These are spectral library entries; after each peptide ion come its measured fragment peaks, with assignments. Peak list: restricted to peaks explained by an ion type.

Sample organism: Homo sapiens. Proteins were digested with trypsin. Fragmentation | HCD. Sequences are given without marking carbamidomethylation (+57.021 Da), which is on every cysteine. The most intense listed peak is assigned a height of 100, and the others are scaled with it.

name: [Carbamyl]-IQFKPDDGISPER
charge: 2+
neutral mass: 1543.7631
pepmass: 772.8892
# m/z (Th),Int.,Ion
985.46,100,y9
129.10,32,a1
285.16,27,b2
658.35,24,y6
276.17,18,int(FK)
1113.55,15,y10
1260.62,12,y11
175.12,8,y1
157.10,8,b1
488.25,6,y4
686.34,6,y12-17^2
557.28,6,y10^2
276.13,5,int(QF)
685.84,4,b12^2
248.14,4,int(QF-28)
268.13,4,b2-17
493.23,4,y9^2
401.21,4,y3
384.19,4,y3-17
888.40,3,y8
404.23,3,a3
120.08,3,F immonium
257.16,3,a2
968.44,2,y9-17
967.45,2,y9-18
585.25,2,int(PDDGIS)
432.23,2,b3
1371.66,2,y12-17
258.15,2,int(GIS)
471.22,2,y4-17
641.32,2,y6-17
548.77,2,y10-17^2
548.28,2,y10-18^2
1370.66,2,b12
213.09,1,int(PD)
385.14,1,int(PDDG)
328.12,1,int(PDD)
Confidence: 99%

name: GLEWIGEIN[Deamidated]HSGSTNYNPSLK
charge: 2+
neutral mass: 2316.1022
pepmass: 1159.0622
# m/z (Th),Int.,Ion
444.28,100,y4
1150.55,55,b10
1718.80,50,y16
486.23,43,b4
300.15,40,b3
159.09,39,W immonium
1167.56,35,y11
1873.83,35,b17
1419.65,34,y13
1304.62,30,y12
171.11,27,b2
859.90,26,y16^2
1009.48,25,y18^2
558.32,23,y5
1150.05,23,p-18^2
599.32,22,b5
458.24,21,a4
1080.53,20,y10
1532.73,20,y14
916.44,17,y17^2
785.38,14,b7
571.32,14,a5
1831.89,13,y17
260.20,13,y2
1237.59,12,b11
316.13,11,int(EW)
1759.79,11,b16
1074.00,10,y19^2
1596.71,9,b15
767.37,9,b7-18
835.43,9,y7
1701.76,9,y16-17
426.27,9,y4-18
898.46,9,b8
936.48,8,y8
721.39,8,y6
185.09,7,int(PS)
1402.62,7,y13-17
656.35,7,b6
1856.80,7,b17-17
413.24,7,int(IGEI)
1023.50,7,y9
280.16,7,int(PSL-18)
541.30,7,y5-17
347.23,6,y3
1122.55,6,a10
1661.76,6,y15
1855.84,6,b17-18
167.08,5,int(PS-18)
468.22,5,b4-18
429.21,5,int(LEW)
298.17,5,int(PSL)
298.12,5,int(EW-18)
831.38,5,y15^2
1700.78,5,y16-18
1294.61,4,b12
1149.55,4,y11-18
1133.53,4,b10-17
1381.62,4,b13
1000.98,4,y18-17^2
Confidence: 99%